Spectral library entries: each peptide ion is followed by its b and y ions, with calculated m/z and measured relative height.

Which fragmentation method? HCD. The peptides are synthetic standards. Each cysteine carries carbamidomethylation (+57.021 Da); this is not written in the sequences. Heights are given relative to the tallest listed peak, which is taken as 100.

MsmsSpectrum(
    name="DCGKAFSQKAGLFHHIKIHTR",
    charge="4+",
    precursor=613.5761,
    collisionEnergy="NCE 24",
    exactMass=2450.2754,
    peaks=[(175.119, 8, "y1"), (276.065, 24, "b2"), (384.248, 11, "y6²⁺"), (452.777, 34, "y7²⁺"), (477.277, 22, "y12³⁺"), (511.740, 19, "b9²⁺"), (521.307, 10, "y8²⁺"), (547.258, 32, "b10²⁺"), (562.272, 43, "b15³⁺"), (599.967, 37, "b16³⁺"), (642.665, 14, "b17³⁺"), (654.405, 23, "y5"), (664.374, 28, "y17³⁺"), (679.894, 61, "y11²⁺"), (715.412, 100, "y12²⁺"), (726.080, 100, "y19³⁺"), (774.375, 28, "b14²⁺"), (779.460, 14, "y13²⁺"), (894.377, 13, "b8")]
)

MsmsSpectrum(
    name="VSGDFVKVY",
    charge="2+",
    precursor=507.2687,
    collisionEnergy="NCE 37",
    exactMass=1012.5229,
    peaks=[(182.081, 33, "y1"), (187.108, 57, "b2"), (244.129, 2, "b3"), (281.150, 16, "y2"), (328.194, 2, "y5²⁺"), (359.156, 14, "b4"), (409.245, 100, "y3"), (506.225, 59, "b5"), (508.313, 19, "y4"), (605.293, 4, "b6"), (655.381, 9, "y5"), (733.388, 42, "b7"), (770.408, 3, "y6"), (827.430, 8, "y7"), (832.456, 2, "b8"), (914.462, 17, "y8")]
)

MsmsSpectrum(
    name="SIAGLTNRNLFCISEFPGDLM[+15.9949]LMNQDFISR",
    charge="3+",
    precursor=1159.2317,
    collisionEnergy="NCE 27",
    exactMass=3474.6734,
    peaks=[(175.119, 7, "y1"), (201.123, 8, "b2"), (262.151, 24, "y2"), (272.160, 3, "b3"), (329.182, 4, "b4"), (375.235, 13, "y3"), (383.198, 5, "y6²⁺"), (442.266, 3, "b5"), (520.796, 3, "b10²⁺"), (522.303, 17, "y4"), (594.330, 3, "b11²⁺"), (637.330, 12, "y5"), (674.346, 22, "b12²⁺"), (692.342, 2, "y11²⁺"), (730.888, 9, "b13²⁺"), (765.389, 20, "y6"), (774.404, 9, "b14²⁺"), (813.458, 4, "b8"), (826.892, 100, "y14²⁺"), (838.925, 6, "b15²⁺"), (879.432, 26, "y7"), (900.426, 22, "y15²⁺"), (912.459, 4, "b16²⁺"), (927.501, 4, "b9"), (960.985, 2, "b17²⁺"), (1008.464, 2, "y17²⁺"), (1010.472, 19, "y8"), (1040.585, 15, "b10"), (1103.552, 2, "b20²⁺"), (1123.556, 15, "y9"), (1187.653, 26, "b11"), (1270.592, 11, "y10"), (1347.684, 9, "b12"), (1383.676, 7, "y11"), (1460.768, 13, "b13"), (1498.703, 4, "y12"), (1547.800, 4, "b14"), (1555.724, 5, "y13"), (1652.777, 39, "y14"), (1676.842, 12, "b15"), (1799.845, 5, "y15"), (1823.911, 17, "b16")]
)

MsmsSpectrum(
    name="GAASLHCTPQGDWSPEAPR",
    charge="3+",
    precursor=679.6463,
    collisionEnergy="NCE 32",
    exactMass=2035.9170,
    peaks=[(129.066, 8, "b2"), (175.119, 12, "y1"), (200.103, 6, "b3"), (272.172, 10, "y2"), (285.156, 36, "y5²⁺"), (328.672, 6, "y6²⁺"), (343.209, 17, "y3"), (448.208, 7, "b9²⁺"), (472.251, 13, "y4"), (512.237, 6, "b10²⁺"), (537.278, 12, "b6"), (569.304, 100, "y5"), (598.262, 5, "b12²⁺"), (620.291, 5, "y11²⁺"), (656.336, 52, "y6"), (697.309, 8, "b7"), (798.356, 32, "b8"), (842.416, 27, "y7"), (919.418, 5, "y16²⁺"), (957.442, 5, "y8"), (1014.464, 23, "y9"), (1023.468, 6, "b10"), (1142.522, 6, "y10"), (1195.516, 19, "b12"), (1340.623, 4, "y12")]
)

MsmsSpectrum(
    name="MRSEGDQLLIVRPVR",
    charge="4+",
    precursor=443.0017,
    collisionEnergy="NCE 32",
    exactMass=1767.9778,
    peaks=[(175.119, 15, "y1"), (186.124, 1, "y3²⁺"), (252.615, 1, "b4²⁺"), (264.174, 1, "y4²⁺"), (281.126, 1, "b5²⁺"), (288.149, 5, "b2"), (313.708, 14, "y5²⁺"), (338.640, 6, "b6²⁺"), (370.250, 49, "y6²⁺"), (371.240, 9, "y3"), (375.181, 2, "b3"), (402.669, 2, "b7²⁺"), (426.793, 100, "y7²⁺"), (483.335, 56, "y8²⁺"), (504.223, 10, "b4"), (527.341, 1, "y4"), (546.653, 3, "y14³⁺"), (547.364, 13, "y9²⁺"), (561.245, 12, "b5"), (604.877, 3, "y10²⁺"), (626.410, 1, "y5"), (633.388, 3, "y11²⁺"), (676.272, 26, "b6"), (739.494, 1, "y6"), (804.331, 17, "b7"), (917.415, 3, "b8")]
)

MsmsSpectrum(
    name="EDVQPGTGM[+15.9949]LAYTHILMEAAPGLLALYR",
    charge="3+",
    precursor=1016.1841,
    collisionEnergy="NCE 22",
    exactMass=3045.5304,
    peaks=[(175.119, 4, "y1"), (245.077, 30, "b2"), (338.182, 4, "y2"), (344.145, 47, "b3"), (451.266, 3, "y3"), (451.777, 11, "y8²⁺"), (472.204, 81, "b4"), (487.295, 3, "y9²⁺"), (522.303, 5, "y4"), (569.257, 3, "b5"), (626.278, 2, "b6"), (635.388, 4, "y5"), (727.326, 6, "b7"), (784.347, 3, "b8"), (805.493, 3, "y7"), (871.925, 5, "b16²⁺"), (902.546, 100, "y8"), (937.445, 5, "b17²⁺"), (966.524, 3, "y17²⁺"), (973.583, 21, "y9"), (1037.485, 7, "b19²⁺"), (1044.620, 14, "y10"), (1073.003, 12, "b20²⁺"), (1160.613, 6, "y21²⁺"), (1173.663, 13, "y11"), (1239.648, 3, "y23²⁺"), (1288.174, 44, "y24²⁺"), (1304.703, 9, "y12"), (1417.787, 7, "y13")]
)

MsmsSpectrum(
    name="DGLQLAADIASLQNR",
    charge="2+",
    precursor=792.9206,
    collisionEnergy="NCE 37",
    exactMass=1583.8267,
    peaks=[(173.056, 8, "b2"), (175.119, 18, "y1"), (286.140, 49, "b3"), (289.162, 9, "y2"), (414.198, 21, "b4"), (417.220, 13, "y3"), (527.282, 10, "b5"), (530.305, 11, "y4"), (598.320, 7, "b6"), (617.337, 32, "y5"), (669.357, 3, "b7"), (688.374, 46, "y6"), (801.458, 71, "y7"), (916.485, 46, "y8"), (987.522, 73, "y9"), (1058.559, 100, "y10"), (1171.643, 49, "y11"), (1299.702, 7, "y12")]
)

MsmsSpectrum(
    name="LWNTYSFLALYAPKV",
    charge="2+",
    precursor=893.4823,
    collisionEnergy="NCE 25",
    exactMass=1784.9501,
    peaks=[(246.181, 13, "y2"), (300.171, 97, "b2"), (343.234, 73, "y3"), (414.214, 31, "b3"), (414.271, 58, "y4"), (515.261, 20, "b4"), (577.334, 34, "y5"), (690.419, 24, "y6"), (761.456, 37, "y7"), (836.940, 19, "y14²⁺"), (874.540, 24, "y8"), (1021.608, 25, "y9"), (1108.640, 100, "y10"), (1271.703, 64, "y11"), (1372.751, 32, "y12"), (1486.794, 67, "y13")]
)

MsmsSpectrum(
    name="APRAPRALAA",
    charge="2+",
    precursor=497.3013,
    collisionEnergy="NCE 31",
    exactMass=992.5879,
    peaks=[(161.092, 18, "y2"), (325.198, 19, "b3"), (413.256, 8, "y8²⁺"), (452.777, 15, "b9²⁺"), (461.783, 100, "y9²⁺"), (598.367, 16, "y6"), (669.404, 29, "y7")]
)